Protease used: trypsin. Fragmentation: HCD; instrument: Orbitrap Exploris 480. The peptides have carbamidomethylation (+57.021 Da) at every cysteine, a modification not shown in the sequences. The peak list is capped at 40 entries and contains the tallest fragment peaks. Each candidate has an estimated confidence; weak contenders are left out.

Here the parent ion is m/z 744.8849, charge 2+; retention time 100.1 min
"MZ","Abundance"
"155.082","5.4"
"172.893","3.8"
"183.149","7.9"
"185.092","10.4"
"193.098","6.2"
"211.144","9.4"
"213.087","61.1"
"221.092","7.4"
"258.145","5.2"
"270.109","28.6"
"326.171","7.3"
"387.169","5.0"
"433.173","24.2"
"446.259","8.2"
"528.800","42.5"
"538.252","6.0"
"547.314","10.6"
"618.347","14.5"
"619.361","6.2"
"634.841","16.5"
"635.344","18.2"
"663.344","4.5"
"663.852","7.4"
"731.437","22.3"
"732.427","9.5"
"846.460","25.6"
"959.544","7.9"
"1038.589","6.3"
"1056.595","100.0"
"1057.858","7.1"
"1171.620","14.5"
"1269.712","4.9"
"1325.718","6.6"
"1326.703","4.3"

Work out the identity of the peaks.
446.259 (y4); 547.314 (y5); 618.347 (y6); 731.437 (y7); 846.460 (y8); 959.544 (y9); 1056.595 (y10); 528.800 (y10 2+); 1171.620 (y11); 634.841 (y12 2+); 663.344 (y13 2+); 221.092 (b2); 433.173 (b4); 258.145 (y2-H2O); 1038.589 (y10-H2O); 193.098 (a2); 155.082 (int(GP)); 183.149 (int(PL-CO)); 185.092 (int(PD-CO)); 211.144 (int(PL)); 213.087 (int(PD)); 270.109 (int(GPD)); 326.171 (int(DPL)); 538.252 (int(PDPLD)); 635.344 (y12 2+ iso1)

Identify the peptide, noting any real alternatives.
YGPDPLDLATGLEK
P(correct): 99%

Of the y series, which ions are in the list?
y4, y5, y6, y7, y8, y9, y10, y11, y12 and y13.

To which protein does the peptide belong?
Uncharacterized protein (RvY_10035-1, A0A1D1VGR8, Ramazzottius varieornatus), residues 33 to 46 (shared; other genes: 1).

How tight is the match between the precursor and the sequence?
Expected m/z 744.8827; deviation +3.0 ppm.

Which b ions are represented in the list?
b2 and b4.